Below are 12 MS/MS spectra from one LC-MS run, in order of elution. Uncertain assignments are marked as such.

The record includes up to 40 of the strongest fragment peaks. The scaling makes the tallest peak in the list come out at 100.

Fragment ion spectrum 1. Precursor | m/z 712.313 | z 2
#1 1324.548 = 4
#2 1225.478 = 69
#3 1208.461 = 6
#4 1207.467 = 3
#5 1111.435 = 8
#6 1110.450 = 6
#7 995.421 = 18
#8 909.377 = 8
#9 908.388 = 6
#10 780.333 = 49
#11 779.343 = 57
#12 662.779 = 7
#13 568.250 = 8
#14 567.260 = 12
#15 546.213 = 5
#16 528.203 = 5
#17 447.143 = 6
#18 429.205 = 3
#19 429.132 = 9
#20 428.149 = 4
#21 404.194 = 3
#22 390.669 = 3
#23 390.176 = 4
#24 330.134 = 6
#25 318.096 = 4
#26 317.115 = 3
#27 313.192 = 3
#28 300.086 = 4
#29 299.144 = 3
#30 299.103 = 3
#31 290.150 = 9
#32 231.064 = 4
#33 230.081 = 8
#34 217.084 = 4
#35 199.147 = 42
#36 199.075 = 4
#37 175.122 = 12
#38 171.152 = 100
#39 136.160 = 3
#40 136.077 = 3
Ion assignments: y1 175.122 | y2 290.150 | y3 404.194 | y4 567.260 | y6 779.343 | y6++ 390.176 | y7 908.388 | y8 995.421 | y9 1110.450 | y10 1225.478 | y11 1324.548 | y11++ 662.779 | b2 199.147 | b4 429.205 | y10-H2O 1207.467 | y10-NH3 1208.461 | a2 171.152 | int SE-H2O 199.075 | int SE 217.084 | int ND 230.081 | int N[+0.9840]D 231.064 | int N[+0.9840]DS-H2O 300.086 | int N[+0.9840]DS 318.096 | int VN[+0.9840]D 330.134 | int N[+0.9840]DSE 447.143 | Y immonium 136.077
Candidate sequences: {"VVN[+0.9840]DSEPDYNDR": "75%"}

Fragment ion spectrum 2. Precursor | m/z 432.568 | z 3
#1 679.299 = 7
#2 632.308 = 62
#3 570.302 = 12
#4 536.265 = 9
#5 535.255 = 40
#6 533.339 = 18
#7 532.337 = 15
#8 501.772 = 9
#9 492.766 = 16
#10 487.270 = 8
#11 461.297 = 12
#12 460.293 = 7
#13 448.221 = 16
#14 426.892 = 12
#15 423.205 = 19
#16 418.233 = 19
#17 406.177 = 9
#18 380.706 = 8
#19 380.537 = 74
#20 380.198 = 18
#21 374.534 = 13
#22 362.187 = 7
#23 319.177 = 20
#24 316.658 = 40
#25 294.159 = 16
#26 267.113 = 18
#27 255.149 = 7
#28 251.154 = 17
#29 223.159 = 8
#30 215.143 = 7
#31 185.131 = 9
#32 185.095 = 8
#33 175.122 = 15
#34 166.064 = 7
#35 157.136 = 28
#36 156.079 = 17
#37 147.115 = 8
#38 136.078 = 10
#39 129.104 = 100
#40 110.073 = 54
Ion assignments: y1 175.122 | y3 319.177 | y4 448.221 | y5 535.255 | y6 632.308 | y6++ 316.658 | y7++ 380.706 | y9++ 501.772 | y10++ 570.302 | y10+++ 380.537 | b2 294.159 | b3 423.205 | y9-H2O++ 492.766 | a1 129.104 | precursor-NH3+++ 426.892 | int PS 185.095 | int HE 267.113 | int HEL-H2O 362.187 | int HEL 380.198 | H immonium 110.073
Candidate sequences: {"[+43.0058]-LHELKPSEGSR": "90%"}
PTMs: carbamylation on the N-terminus
Elemental formula: C54H90N18O19
Calculated mass: 1294.6630 Da
Intensity explained: 71%
Backbone bonds with an ion: 9 of 10

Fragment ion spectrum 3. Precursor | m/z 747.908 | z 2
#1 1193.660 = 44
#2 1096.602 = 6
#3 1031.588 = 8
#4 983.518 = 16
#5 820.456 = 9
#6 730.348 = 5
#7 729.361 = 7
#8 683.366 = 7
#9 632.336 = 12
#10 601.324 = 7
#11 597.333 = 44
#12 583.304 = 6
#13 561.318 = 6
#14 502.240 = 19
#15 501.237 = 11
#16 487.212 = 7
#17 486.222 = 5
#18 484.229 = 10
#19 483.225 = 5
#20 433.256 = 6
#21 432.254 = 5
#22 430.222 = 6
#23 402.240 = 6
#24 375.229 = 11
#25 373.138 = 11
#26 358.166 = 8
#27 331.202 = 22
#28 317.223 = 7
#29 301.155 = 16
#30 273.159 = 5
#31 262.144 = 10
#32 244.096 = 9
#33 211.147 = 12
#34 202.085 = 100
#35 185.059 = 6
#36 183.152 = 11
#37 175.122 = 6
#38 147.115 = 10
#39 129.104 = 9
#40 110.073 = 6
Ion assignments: y1 147.115 | y7 820.456 | y8 983.518 | y9 1096.602 | y10 1193.660 | y10++ 597.333 | b2 202.085 | b3 301.155 | y1-H2O 129.104 | b2-NH3 185.059 | a3 273.159 | int PL-CO 183.152 | int PL 211.147
Candidate sequences: {"SNVPLYSDEKLTK selected as M+1": "99%"}
PTMs: none
Elemental formula: C66H108N16O23
Calculated mass: 1492.7773 Da
Intensity explained: 56%
Backbone bonds with an ion: 6 of 12

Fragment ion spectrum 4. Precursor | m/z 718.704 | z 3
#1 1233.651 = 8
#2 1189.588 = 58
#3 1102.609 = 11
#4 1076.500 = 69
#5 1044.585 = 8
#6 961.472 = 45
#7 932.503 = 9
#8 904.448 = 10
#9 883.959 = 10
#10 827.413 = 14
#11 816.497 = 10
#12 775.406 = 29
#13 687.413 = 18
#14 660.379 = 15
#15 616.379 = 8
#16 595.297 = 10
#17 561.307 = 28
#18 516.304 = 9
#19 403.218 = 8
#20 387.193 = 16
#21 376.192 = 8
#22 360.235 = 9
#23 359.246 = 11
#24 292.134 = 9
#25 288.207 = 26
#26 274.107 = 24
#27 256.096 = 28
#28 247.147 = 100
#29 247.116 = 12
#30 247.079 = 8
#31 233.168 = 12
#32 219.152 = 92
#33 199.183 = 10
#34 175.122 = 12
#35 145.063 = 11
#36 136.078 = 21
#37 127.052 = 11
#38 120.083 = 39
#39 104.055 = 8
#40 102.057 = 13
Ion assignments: y6 687.413 | y8 932.503 | y10 1102.609 | y11 1233.651 | y14++ 827.413 | y15++ 883.959 | b2 145.063 | b3 274.107 | b4 387.193 | b2-H2O 127.052 | b3-H2O 256.096 | E immonium 102.057 | M immonium 104.055 | Y immonium 136.078
Candidate sequences: {"GSEIIYQEMGLNMPESVKK selected as M+1": "90%"}
PTMs: none
Elemental formula: C93H153N23O31S2
Calculated mass: 2152.0544 Da
Intensity explained: 24%
Backbone bonds with an ion: 8 of 18

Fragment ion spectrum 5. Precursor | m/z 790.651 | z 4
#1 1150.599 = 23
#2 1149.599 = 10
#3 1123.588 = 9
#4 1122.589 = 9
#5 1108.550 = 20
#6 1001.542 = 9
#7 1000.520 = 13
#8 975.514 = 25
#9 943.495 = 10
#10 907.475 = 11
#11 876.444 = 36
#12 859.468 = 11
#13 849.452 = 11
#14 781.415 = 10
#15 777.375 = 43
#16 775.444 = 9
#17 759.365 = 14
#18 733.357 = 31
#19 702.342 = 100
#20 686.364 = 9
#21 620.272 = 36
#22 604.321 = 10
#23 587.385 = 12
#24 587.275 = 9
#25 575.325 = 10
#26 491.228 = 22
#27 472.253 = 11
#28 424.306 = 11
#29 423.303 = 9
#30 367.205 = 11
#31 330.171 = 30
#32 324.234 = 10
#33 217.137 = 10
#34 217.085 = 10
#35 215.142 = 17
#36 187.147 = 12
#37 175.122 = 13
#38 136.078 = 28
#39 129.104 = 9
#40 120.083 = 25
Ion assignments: y1 175.122 | y4 491.228 | y5 620.272 | y6 733.357 | y8 943.495 | y8++ 472.253 | y9 1000.520 | y16++ 907.475 | b20++ 1108.550 | a2 217.137 | int PLL 324.234 | F immonium 120.083 | Y immonium 136.078
Candidate sequences: {"FPTIKDENGEDVEITHGLYGPLLENSDR selected as M+1": "90%"}
PTMs: none
Elemental formula: C138H212N36O49
Calculated mass: 3157.5204 Da
Intensity explained: 33%
Backbone bonds with an ion: 7 of 27

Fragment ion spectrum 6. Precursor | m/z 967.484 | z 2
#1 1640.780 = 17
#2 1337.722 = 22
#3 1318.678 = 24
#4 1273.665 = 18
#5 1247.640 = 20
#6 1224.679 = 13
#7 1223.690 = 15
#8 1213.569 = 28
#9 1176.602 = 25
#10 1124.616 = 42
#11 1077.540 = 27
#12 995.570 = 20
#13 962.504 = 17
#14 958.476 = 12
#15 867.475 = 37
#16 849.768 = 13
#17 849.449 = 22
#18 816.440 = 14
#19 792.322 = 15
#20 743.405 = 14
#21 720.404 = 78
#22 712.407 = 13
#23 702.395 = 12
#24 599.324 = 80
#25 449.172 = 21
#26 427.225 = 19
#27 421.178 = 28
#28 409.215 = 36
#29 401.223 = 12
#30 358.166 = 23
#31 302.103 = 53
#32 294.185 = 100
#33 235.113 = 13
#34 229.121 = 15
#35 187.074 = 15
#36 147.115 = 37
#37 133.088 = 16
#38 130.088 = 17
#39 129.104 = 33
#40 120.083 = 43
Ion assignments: y1 147.115 | y2 294.185 | y3 409.215 | y6 720.404 | y7 867.475 | y8 995.570 | y9 1124.616 | y10 1223.690 | y11 1337.722 | y13++ 816.440 | b2 187.074 | b3 302.103 | b4 449.172 | b10 1213.569 | y1-H2O 129.104 | y1-NH3 130.088 | y6-H2O 702.395 | a4 421.178 | precursor-NH3++ 958.476 | int VE 229.121 | int PTID 427.225 | F immonium 120.083
Candidate sequences: {"GEDFFNVEKFPTIDFK selected as M+1": "99%"}
PTMs: none
Elemental formula: C92H129N19O27
Calculated mass: 1931.9305 Da
Intensity explained: 65%
Backbone bonds with an ion: 12 of 15

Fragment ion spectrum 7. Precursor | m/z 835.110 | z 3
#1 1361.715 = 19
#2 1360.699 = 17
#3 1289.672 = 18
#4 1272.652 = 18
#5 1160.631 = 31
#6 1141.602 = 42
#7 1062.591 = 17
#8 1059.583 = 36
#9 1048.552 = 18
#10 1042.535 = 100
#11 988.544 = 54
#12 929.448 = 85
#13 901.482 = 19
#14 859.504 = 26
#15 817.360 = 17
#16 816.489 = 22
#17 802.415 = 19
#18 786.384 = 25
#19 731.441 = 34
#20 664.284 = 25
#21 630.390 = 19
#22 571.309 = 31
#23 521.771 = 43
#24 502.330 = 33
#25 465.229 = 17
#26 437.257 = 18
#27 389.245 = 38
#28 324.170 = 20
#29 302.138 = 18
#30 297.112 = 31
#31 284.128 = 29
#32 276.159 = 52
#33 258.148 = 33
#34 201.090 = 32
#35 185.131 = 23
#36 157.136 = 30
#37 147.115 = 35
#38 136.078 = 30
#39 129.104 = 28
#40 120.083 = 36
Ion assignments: y1 147.115 | y2 276.159 | y3 389.245 | y4 502.330 | y5 630.390 | y6 731.441 | y7 859.504 | y8 988.544 | y9 1059.583 | y10 1160.631 | y11 1289.672 | b3 324.170 | b4 437.257 | b8 929.448 | b8++ 465.229 | b9 1042.535 | b9++ 521.771 | b10 1141.602 | b10++ 571.309 | y1-H2O 129.104 | y2-H2O 258.148 | y11-NH3 1272.652 | int AE 201.090 | int AET-H2O 284.128 | int AET 302.138 | F immonium 120.083
Candidate sequences: {"SVHLTDFELVAETAEQTQLIEK selected as M+2": "99%"}
PTMs: none
Elemental formula: C110H177N27O39
Calculated mass: 2500.2697 Da
Intensity explained: 75%
Backbone bonds with an ion: 16 of 21

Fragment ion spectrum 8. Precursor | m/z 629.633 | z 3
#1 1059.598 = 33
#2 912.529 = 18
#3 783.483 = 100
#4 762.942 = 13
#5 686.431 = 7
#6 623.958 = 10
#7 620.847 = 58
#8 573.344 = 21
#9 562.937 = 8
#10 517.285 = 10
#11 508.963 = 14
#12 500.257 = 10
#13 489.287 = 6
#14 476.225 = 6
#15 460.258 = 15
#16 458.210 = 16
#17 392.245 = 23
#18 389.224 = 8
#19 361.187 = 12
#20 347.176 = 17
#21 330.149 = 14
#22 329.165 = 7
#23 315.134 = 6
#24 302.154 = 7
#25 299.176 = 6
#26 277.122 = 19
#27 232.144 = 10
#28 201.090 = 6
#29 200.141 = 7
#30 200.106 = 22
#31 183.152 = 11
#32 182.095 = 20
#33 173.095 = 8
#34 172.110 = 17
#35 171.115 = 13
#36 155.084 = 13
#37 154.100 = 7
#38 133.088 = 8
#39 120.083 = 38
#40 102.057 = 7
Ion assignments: nothing assigned
Candidate sequences: none found

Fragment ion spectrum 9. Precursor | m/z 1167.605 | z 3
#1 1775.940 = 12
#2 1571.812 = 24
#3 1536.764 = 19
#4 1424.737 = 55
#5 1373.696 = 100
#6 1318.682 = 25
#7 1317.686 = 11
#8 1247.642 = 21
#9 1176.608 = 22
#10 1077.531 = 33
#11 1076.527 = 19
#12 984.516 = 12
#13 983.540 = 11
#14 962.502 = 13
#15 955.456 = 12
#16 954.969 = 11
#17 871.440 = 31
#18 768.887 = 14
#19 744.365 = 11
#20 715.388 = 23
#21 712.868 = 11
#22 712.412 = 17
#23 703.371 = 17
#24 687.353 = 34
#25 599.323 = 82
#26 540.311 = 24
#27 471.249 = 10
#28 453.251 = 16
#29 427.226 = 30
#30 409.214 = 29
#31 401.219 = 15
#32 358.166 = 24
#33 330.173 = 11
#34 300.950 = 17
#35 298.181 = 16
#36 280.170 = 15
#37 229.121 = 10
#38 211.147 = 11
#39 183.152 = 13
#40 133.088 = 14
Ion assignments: y9 1076.527 | y12 1373.696 | y12++ 687.353 | y13 1536.764 | y13++ 768.887 | b2 229.121 | b8 983.540 | b12 1424.737 | b12++ 712.868 | int PLS-H2O 280.170 | int PLS 298.181 | int LSE 330.173 | int PLSE 427.226 | int PLSEL 540.311 | int PLSELY 703.371 | y9 13C 1077.531
Candidate sequences: {"EVLDYHLLNNNVPLSELYPSLTDDEQVIEK selected as M+1": "60%"}

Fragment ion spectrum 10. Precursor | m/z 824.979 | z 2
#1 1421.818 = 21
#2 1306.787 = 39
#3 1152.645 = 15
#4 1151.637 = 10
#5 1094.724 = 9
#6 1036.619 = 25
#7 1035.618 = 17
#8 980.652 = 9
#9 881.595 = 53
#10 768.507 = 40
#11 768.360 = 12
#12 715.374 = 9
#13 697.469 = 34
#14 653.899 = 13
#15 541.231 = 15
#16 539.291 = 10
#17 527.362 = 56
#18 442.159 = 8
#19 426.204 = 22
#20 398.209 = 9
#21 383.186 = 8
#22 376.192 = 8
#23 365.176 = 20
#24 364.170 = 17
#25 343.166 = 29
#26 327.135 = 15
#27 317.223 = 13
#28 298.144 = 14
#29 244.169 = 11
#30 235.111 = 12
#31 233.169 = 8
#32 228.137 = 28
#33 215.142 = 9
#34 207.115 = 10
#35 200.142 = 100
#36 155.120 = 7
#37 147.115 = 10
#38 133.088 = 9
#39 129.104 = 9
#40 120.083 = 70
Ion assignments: y1 147.115 | y3 317.223 | y5 527.362 | y7 697.469 | y8 768.507 | y9 881.595 | y13 1306.787 | y13++ 653.899 | y14 1421.818 | b2 228.137 | b3 343.166 | b7 768.360 | y1-H2O 129.104 | a2 200.142 | int PDN 327.135 | int PDNV 426.204 | int DPDN 442.159 | int PDNVL 539.291
Candidate sequences: {"[+57.0215]-GIDPDNVLAGLPIGIK": "65%"}

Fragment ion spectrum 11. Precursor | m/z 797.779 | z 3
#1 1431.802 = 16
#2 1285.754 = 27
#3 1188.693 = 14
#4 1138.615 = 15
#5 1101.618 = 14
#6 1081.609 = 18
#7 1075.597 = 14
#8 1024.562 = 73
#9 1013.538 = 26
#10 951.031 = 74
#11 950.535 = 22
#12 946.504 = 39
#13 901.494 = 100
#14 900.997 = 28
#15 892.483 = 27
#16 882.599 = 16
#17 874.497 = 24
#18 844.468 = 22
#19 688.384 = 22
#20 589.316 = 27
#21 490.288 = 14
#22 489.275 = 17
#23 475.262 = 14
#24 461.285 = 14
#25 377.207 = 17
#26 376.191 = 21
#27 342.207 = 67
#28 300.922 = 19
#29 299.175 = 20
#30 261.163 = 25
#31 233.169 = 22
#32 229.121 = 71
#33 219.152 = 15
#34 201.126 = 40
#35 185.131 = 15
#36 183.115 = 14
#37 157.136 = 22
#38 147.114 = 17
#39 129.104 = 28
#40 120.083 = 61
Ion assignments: y1 147.114 | y3 377.207 | y4 490.288 | y8 946.504 | y16++ 844.468 | y17++ 901.494 | y18++ 951.031 | y19++ 1024.562 | y21++ 1138.615 | b2 229.121 | b3 342.207 | b4 489.275 | y1-H2O 129.104 | y17-H2O++ 892.483 | a2 201.126 | int DIF 376.191 | int DIFV 475.262 | F immonium 120.083
Candidate sequences: {"LDIFVNN[+0.9840]AASGVLKPVMELTEK selected as M+2": "70%", "LDIFVN[+0.9840]NAASGVLKPVMELTEK selected as M+2": "15%"}

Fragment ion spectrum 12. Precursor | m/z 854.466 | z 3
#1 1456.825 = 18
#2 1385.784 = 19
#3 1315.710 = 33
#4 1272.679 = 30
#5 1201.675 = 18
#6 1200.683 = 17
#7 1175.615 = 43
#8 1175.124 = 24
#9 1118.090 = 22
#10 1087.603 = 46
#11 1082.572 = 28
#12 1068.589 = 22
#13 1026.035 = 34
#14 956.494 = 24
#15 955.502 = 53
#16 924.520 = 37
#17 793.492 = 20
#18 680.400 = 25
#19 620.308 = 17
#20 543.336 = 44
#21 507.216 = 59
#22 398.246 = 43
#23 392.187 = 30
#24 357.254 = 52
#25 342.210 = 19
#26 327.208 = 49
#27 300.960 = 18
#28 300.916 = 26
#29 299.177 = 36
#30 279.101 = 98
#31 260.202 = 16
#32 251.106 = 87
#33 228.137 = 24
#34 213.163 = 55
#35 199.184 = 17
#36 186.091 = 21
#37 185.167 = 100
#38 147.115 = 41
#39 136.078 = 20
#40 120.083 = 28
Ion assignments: y1 147.115 | y2 260.202 | y9 955.502 | y10 1068.589 | y12 1272.679 | y19++ 1026.035 | y20++ 1082.572 | y21++ 1118.090 | y22++ 1175.124 | b2 213.163 | b3 327.208 | b4 398.246 | a2 185.167 | int LGG 228.137 | int LNA 299.177 | F immonium 120.083
Candidate sequences: {"VLNALN[+0.9840]VENHALGFLGGFTGEFIK": "50%", "VLNALNVEN[+0.9840]HALGFLGGFTGEFIK": "35%"}
Localization is not certain.

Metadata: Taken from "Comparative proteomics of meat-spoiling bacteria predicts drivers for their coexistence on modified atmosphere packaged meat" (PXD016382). Sample details: material: bacterial cells; medium: meat simulation medium; time: exponential growth phase. Cleavage enzyme: trypsin. MS2 spectra: HCD, acquired on Q Exactive HF-X.